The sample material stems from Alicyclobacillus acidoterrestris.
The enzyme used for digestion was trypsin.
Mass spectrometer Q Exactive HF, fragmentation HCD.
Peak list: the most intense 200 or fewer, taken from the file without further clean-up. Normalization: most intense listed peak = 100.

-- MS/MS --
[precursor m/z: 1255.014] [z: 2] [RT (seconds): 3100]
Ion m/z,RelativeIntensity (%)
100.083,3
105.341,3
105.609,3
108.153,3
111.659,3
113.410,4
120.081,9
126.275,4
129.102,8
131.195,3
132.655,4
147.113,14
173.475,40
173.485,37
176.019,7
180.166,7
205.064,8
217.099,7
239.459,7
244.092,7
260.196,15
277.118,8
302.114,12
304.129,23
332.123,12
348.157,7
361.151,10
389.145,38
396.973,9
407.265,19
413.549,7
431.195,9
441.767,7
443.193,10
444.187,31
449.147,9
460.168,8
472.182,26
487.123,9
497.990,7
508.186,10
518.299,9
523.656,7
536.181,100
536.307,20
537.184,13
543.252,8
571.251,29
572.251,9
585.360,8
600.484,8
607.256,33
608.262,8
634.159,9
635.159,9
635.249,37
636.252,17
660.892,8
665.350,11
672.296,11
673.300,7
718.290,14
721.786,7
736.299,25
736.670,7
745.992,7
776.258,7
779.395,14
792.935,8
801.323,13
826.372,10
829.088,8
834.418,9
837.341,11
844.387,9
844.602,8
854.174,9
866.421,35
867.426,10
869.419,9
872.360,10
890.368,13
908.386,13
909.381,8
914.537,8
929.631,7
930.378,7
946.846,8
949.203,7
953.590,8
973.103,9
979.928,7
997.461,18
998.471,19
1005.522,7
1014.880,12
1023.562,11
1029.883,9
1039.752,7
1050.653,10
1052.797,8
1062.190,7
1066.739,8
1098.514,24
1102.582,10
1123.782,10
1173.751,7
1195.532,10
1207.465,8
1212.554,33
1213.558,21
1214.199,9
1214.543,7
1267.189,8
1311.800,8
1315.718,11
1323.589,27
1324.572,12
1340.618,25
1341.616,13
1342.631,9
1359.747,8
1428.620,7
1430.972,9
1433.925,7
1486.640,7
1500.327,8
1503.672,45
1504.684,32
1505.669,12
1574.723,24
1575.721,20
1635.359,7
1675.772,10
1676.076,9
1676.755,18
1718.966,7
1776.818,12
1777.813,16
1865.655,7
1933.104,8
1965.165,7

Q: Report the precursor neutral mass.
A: 2508.013 Da, where the mass equals 2 times (m/z − 1.00728).

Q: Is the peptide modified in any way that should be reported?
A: Yes, the peptide is modified: phosphorylation on S2 and oxidation on M5.

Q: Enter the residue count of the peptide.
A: 21 residues.

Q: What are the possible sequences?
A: DS[Phospho]FGM[Oxidation]VTTAYQNTMSNEEFLK (prob. 0.99)

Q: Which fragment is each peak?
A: y1 (147.113) | y2 (260.196) | y3 (407.265) | y4 (536.307) | y5 (665.350) | y6 (779.395) | y7 (866.421) | y8 (997.461) | y9 (1098.514) | y10 (1212.554) | y11 (1340.618) | y12 (1503.672) | y13 (1574.723) | y14 (1675.772) | y15 (1776.818) | b4 (487.123) | b5 (634.159) | y1-H2O (129.102) | y4-H2O (518.299) | y10-NH3 (1195.532) | y11-NH3 (1323.589) | y12-NH3 (1486.640) | b3-H3PO4 (332.123) | b4-H3PO4 (389.145) | b5-H3PO4 (536.181) | b6-H3PO4 (635.249) | b7-H3PO4 (736.299) | b8-H3PO4 (837.341) | b9-H3PO4 (908.386) | int(GM[Oxidation]) (205.064) | int(NE) (244.092) | int(EF) (277.118) | int(M[Oxidation]VT) (348.157) | int(SNEE) (460.168) | immonium F (120.081) | b5-H3PO4 M+1 (537.184) | b6-H3PO4 M+1 (636.252) | y7 M+1 (867.426) | y8 M+1 (998.471) | y10 M+1 (1213.558) | y11 M+1 (1341.616) | y11 M+2 (1342.631) | y12 M+1 (1504.684) | y13 M+1 (1575.721) | y15 M+1 (1777.813)

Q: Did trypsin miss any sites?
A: Missed cleavages: none.